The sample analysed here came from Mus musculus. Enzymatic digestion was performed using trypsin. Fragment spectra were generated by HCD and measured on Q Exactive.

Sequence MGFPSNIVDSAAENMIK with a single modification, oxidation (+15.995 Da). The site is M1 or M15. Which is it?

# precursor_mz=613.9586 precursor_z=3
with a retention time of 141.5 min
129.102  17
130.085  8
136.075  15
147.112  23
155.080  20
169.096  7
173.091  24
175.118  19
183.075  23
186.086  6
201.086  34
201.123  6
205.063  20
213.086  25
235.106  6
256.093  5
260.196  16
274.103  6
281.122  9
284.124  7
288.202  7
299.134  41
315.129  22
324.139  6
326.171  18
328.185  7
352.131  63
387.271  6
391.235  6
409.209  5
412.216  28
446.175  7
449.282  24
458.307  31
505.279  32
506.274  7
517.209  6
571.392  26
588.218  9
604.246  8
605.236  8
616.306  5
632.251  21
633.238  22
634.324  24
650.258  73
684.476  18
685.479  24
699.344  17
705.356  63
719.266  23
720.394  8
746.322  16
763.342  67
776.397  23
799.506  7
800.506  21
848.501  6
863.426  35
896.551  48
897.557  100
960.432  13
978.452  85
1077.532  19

Compatible with b6 at 650.258, b7 at 763.342 and y9 at 978.452: M1. Not compatible: M15. M[Oxidation]GFPSNIVDSAAENMIK, modified at M1.

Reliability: 99%
Identified fragments: y9 at 978.452, b6 at 650.258, b7 at 763.342, b3 at 352.131, y6 at 705.356, internal PSN at 299.134, y8 at 863.426, internal AE at 201.086, y4 at 505.279, internal PSNI at 412.216, y5 at 634.324, internal AE-CO at 173.091, y1 at 147.112, y7 at 776.397, internal AE-H2O at 183.075, internal AEN at 315.129, b6-NH3 at 633.238, b6-H2O at 632.251, b2 at 205.063, y10 at 1077.532, b7-CH4SO at 699.344, y1-H2O at 129.102, b7-NH3 at 746.322, y2 at 260.196, y9-H2O at 960.432, internal PSN-H2O at 281.122, y1-NH3 at 130.085, internal IVD at 328.185, internal DSA at 274.103, a3 at 324.139, y3 at 391.235, internal DSA-H2O at 256.093, y5-H2O at 616.306